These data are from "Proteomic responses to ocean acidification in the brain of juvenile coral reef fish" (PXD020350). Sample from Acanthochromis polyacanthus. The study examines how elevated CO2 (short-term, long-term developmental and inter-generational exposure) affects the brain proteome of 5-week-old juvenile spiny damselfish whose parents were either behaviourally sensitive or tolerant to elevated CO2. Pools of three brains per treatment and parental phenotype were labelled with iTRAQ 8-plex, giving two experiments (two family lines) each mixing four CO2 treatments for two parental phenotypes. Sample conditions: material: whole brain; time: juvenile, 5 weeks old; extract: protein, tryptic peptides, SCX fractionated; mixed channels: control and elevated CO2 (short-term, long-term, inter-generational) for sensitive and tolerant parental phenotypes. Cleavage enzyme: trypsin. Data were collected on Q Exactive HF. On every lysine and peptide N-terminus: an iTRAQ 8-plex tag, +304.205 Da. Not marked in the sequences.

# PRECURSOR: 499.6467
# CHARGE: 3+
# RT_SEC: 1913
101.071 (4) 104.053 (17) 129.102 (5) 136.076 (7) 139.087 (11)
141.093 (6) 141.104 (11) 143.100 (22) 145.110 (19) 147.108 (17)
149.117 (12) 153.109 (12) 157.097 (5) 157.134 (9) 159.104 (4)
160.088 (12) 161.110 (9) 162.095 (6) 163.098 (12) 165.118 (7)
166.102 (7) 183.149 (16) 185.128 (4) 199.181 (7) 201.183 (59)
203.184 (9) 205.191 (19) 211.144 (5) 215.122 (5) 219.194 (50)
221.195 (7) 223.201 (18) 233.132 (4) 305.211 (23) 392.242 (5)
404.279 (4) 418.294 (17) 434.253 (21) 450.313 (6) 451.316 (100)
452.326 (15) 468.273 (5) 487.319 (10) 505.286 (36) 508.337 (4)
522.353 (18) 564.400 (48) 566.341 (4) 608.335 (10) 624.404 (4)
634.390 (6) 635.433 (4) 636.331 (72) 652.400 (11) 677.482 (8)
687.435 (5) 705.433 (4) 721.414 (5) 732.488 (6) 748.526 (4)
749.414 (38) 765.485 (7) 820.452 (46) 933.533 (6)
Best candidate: EAMLAILK
Match probability: 0.99
Competing matches: none in contention
Molecular formula: C54[13C]14H121N15[15N]2O17S
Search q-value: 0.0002
From protein: Inter-alpha-trypsin inhibitor heavy chain H3 (A0A3Q1EED8)
Position in protein: 319-326
Organism: Acanthochromis polyacanthus
Neutral mass: 1495.918 Da
Order taken from the database: none
Annotated peaks:
imm. M 104.053
internal LA-CO 157.134
internal LA 185.128
whole tag 305.211
b1 434.253
y1 451.316
b2 505.286
y2 564.400
a3 608.335
b3 636.331
y3 677.482
a4 721.414
y4 748.526
b4 749.414
b5 820.452
b6 933.533